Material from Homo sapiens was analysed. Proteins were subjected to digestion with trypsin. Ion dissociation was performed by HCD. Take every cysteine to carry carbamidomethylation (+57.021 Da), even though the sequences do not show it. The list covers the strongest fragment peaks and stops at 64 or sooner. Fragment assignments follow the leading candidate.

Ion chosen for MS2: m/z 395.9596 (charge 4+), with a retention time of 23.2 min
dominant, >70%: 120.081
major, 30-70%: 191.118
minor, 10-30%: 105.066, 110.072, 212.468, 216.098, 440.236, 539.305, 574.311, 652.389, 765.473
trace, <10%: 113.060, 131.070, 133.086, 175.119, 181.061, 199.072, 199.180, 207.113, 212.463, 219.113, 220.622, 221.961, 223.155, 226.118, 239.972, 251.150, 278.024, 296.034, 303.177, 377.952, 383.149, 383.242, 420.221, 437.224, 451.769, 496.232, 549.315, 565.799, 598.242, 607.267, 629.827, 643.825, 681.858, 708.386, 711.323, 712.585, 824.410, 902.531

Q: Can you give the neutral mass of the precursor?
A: Mass (neutral) 1579.809 Da, computed as (m/z − 1.00728) × 4.

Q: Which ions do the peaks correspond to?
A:
- 110.072: imm H
- 120.081: imm F
- 175.119: y1
- 191.118: a2
- 216.098: internal SQ
- 219.113: b2
- 220.622: y3^2+
- 223.155: internal HL-28
- 251.150: internal HL
- 303.177: y2
- 383.149: internal NMH
- 383.242: y6^2+
- 440.236: y3
- 451.769: y7^2+
- 496.232: internal NMHL
- 539.305: y4
- 565.799: y9-17^2+
- 574.311: y9^2+
- 629.827: y10-17^2+
- 652.389: y5
- 681.858: y11^2+
- 765.473: y6
- 902.531: y7

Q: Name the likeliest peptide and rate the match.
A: AFSQNMHLIVHQR, probability 99%

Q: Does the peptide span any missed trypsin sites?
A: Missed sites: 0.